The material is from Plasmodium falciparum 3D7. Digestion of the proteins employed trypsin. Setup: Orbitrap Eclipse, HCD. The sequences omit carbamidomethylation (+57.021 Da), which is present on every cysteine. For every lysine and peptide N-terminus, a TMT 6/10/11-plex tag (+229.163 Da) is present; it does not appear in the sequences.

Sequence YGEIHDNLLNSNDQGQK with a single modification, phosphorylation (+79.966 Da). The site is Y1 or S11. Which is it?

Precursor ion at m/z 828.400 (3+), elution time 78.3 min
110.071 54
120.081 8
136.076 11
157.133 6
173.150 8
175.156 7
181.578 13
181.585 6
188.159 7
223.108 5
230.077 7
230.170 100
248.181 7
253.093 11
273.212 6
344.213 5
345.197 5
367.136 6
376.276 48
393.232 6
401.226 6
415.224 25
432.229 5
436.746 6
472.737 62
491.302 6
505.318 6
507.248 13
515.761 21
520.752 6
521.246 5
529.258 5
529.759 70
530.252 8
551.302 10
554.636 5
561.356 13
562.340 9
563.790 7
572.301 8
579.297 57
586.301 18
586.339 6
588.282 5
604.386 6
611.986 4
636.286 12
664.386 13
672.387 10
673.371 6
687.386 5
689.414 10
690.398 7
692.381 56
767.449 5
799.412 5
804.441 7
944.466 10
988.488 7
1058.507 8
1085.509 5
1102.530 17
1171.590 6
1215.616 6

The answer is S11, corresponding to YGEIHDNLLNS[Phospho]NDQGQK. Putting the modification on S11 matches b6 2+ at 472.737, b7 2+ at 529.759 and b3 at 579.297; putting it on Y1 does not.

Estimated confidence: 99%
Assignments:
- y1, 376.276
- y3, 561.356
- y4, 689.414
- y5, 804.441
- b1, 393.232
- b3, 579.297
- b4, 692.381
- b5 2+, 415.224
- b6, 944.466
- b6 2+, 472.737
- b7, 1058.507
- b7 2+, 529.759
- b8, 1171.590
- b8 2+, 586.301
- y4-NH3, 672.387
- b7-H2O 2+, 520.752
- b7-NH3 2+, 521.246
- a3, 551.302
- a4, 664.386
- internal DN, 230.077
- internal HD, 253.093
- internal HDN, 367.136
- H immonium, 110.071
- Y immonium, 136.076
- cleaved tag, 230.170